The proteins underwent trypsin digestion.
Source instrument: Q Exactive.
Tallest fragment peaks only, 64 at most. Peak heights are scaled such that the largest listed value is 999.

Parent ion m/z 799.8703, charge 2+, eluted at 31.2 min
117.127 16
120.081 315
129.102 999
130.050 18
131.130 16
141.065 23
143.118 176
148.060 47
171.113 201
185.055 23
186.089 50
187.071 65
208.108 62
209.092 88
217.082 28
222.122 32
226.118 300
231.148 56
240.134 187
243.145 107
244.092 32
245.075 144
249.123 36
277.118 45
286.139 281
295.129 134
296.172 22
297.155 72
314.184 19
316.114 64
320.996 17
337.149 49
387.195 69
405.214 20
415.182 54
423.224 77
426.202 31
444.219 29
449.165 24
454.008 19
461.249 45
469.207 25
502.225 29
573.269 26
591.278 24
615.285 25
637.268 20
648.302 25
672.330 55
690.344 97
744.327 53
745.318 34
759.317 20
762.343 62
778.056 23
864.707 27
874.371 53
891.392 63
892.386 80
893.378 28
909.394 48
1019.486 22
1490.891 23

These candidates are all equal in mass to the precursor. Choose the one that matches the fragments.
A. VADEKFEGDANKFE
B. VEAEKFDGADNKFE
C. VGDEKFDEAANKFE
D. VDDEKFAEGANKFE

Choice A (VADEKFEGDANKFE). Totals of matched b and y ions: 8 for A, 3 for B, 3 for C and 3 for D.

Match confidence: almost certain, 99%
Peak identities:
imm. F	120.08
y1-H2O	130.05
a2	143.12
y1	148.06
b2	171.11
internal GDA	244.09
y2-H2O	277.12
b3	286.14
y2	295.13
internal ANK	314.18
internal ADE	316.11
y3-H2O	405.21
b4	415.18
y3	423.22
internal FEGD	449.17
internal ANKF	461.25
y5-NH3	591.28
y11-H2O(2+)	648.30
b6-H2O	672.33
b6	690.34
y7-H2O	762.34
y8	909.39